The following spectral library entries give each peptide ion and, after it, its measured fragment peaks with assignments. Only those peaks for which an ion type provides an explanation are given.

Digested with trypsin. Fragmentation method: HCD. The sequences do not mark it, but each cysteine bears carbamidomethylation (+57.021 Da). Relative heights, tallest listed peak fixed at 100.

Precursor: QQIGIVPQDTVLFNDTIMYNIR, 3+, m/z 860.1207
201.12 : 35 = int. TV
215.14 : 30 = int. TI
226.12 : 49 = int. PQ
239.12 : 23 = b2-H2O
240.10 : 29 = b2-NH3
257.12 : 34 = b2
288.20 : 21 = y2
325.19 : 21 = int. VPQ
341.15 : 77 = int. PQD
353.18 : 24 = b3-NH3
402.25 : 34 = y3
410.20 : 47 = b4-NH3
442.20 : 38 = int. PQDT
522.31 : 44 = b5-H2O
523.29 : 42 = b5-NH3
540.31 : 31 = b5
541.26 : 23 = int. PQDTV
565.31 : 81 = y4
621.38 : 60 = b6-H2O
639.39 : 100 = b6
696.35 : 92 = y5
809.44 : 39 = y6
910.48 : 67 = y7
1025.51 : 34 = y8
1139.56 : 93 = y9
1268.61 : 16 = y10-H2O
1269.60 : 30 = y10-NH3
1286.63 : 94 = y10
1399.71 : 78 = y11
Estimated confidence: 99%

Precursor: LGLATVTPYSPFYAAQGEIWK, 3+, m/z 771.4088
159.09 : 20 = imm W
171.11 : 21 = b2
242.15 : 21 = int. GLA
284.20 : 24 = b3
330.14 : 24 = int. PYS-H2O
333.19 : 63 = y2
348.16 : 36 = int. PYS
408.19 : 24 = int. PFY
438.27 : 16 = b5-H2O
446.28 : 29 = y3
449.20 : 18 = int. TPYS
479.23 : 17 = int. PFYA
537.34 : 29 = b6-H2O
555.35 : 14 = b6
575.32 : 13 = y4
592.28 : 16 = int. PYSPF
632.34 : 65 = y5
638.39 : 37 = b7-H2O
655.34 : 13 = y11 2+
656.41 : 19 = b7
743.37 : 31 = y6-NH3
760.41 : 38 = y6
831.44 : 100 = y7
902.48 : 88 = y8
985.54 : 30 = b10-H2O
1003.55 : 16 = b10
1065.54 : 69 = y9
1212.61 : 25 = y10
1247.67 : 19 = b12
1309.66 : 41 = y11
Estimated confidence: 99%

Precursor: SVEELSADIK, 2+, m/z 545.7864
84.05 : 15 = imm E-H2O
84.08 : 23 = imm K-NH3
86.10 : 45 = imm L/I
102.06 : 18 = imm E
129.10 : 20 = y1-H2O
130.09 : 11 = y1-NH3
147.11 : 19 = y1
159.11 : 100 = a2
173.13 : 4 = int. LS-CO
183.11 : 9 = int. LS-H2O
187.11 : 27 = b2
201.12 : 16 = int. LS
229.12 : 6 = int. VE
231.10 : 3 = int. EE-CO
241.08 : 4 = int. EE-H2O
259.09 : 8 = int. EE
260.20 : 14 = y2
274.10 : 6 = int. SAD
316.15 : 4 = b3
375.22 : 5 = y3
387.19 : 6 = int. LSAD
446.26 : 6 = y4
533.29 : 14 = y5
646.38 : 9 = y6
775.42 : 7 = y7
886.45 : 4 = y8-H2O
904.46 : 19 = y8
Estimated confidence: 99%